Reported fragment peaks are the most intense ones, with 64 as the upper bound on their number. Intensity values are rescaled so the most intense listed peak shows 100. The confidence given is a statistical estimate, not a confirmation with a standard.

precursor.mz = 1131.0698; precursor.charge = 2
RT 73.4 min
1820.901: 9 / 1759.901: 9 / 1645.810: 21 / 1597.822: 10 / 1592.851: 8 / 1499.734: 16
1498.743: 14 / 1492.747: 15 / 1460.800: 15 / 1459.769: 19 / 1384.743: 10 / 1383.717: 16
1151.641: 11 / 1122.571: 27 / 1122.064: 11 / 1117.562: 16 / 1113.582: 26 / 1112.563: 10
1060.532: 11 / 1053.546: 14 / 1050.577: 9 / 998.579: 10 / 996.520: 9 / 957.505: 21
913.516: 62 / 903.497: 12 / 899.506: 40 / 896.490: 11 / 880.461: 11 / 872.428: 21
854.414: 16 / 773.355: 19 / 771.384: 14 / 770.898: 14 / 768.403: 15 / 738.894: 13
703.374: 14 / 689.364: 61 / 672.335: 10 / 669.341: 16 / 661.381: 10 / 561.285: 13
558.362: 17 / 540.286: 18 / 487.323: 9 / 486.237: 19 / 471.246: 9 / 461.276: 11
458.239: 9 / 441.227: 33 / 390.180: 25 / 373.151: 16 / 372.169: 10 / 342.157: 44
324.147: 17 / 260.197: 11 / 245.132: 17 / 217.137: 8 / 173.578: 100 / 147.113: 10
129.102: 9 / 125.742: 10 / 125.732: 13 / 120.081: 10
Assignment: QNFLLFDMTTHPLTNNNIK
Match confidence: secure
Alternatives: none close
Modifications: none
Elemental formula: C101H157N27O30S
Matched intensity: 29%
Cleavages seen: 9 of 18
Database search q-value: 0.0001
Neutral mass: 2260.125 Da
Residues the ladder does not order: Q1-F3, M8-T10, P12-L13, T14-N17
Peaks accounted for:
1820.901: 9 [none] / 1759.901: 9 [none] / 1645.810: 21 [y14] / 1597.822: 10 [none] / 1592.851: 8 [none] / 1499.734: 16 [y13 iso1]
1498.743: 14 [y13] / 1492.747: 15 [none] / 1460.800: 15 [none] / 1459.769: 19 [none] / 1384.743: 10 [none] / 1383.717: 16 [y12]
1151.641: 11 [none] / 1122.571: 27 [prec-NH3 2+] / 1122.064: 11 [prec-H2O 2+] / 1117.562: 16 [none] / 1113.582: 26 [none] / 1112.563: 10 [none]
1060.532: 11 [none] / 1053.546: 14 [none] / 1050.577: 9 [y9] / 998.579: 10 [none] / 996.520: 9 [none] / 957.505: 21 [none]
913.516: 62 [y8] / 903.497: 12 [none] / 899.506: 40 [none] / 896.490: 11 [y8-NH3] / 880.461: 11 [none] / 872.428: 21 [none]
854.414: 16 [none] / 773.355: 19 [none] / 771.384: 14 [b13-NH3 2+] / 770.898: 14 [none] / 768.403: 15 [none] / 738.894: 13 [none]
703.374: 14 [y6] / 689.364: 61 [none] / 672.335: 10 [none] / 669.341: 16 [none] / 661.381: 10 [none] / 561.285: 13 [none]
558.362: 17 [none] / 540.286: 18 [none] / 487.323: 9 [none] / 486.237: 19 [b4-NH3] / 471.246: 9 [none] / 461.276: 11 [none]
458.239: 9 [none] / 441.227: 33 [none] / 390.180: 25 [b3] / 373.151: 16 [b3-NH3] / 372.169: 10 [b3-H2O] / 342.157: 44 [none]
324.147: 17 [none] / 260.197: 11 [y2] / 245.132: 17 [none] / 217.137: 8 [none] / 173.578: 100 [none] / 147.113: 10 [y1]
129.102: 9 [y1-H2O] / 125.742: 10 [none] / 125.732: 13 [none] / 120.081: 10 [immonium F]
Probable co-eluting peptide: GFHVVEVTYDDVPIPNSPFK, charge 2, m/z 1130.57; its peaks: b3 342.157, b4 441.227, b6 669.341, y6 689.364, y8 899.506, y9 998.579, y13 1492.747

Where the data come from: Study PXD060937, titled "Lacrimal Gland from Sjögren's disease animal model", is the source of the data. The sample is from Mus musculus. Sample conditions: material: lacrimal gland; strain: NOR/LtJ (NOD-derived); health: Sjögren's disease model (dry eye); time: 38 weeks of age; extract: urea lysate, S-Trap tryptic digest. Proteins were digested with trypsin. Instrument used: Orbitrap Fusion ETD. Fragmentation used: HCD.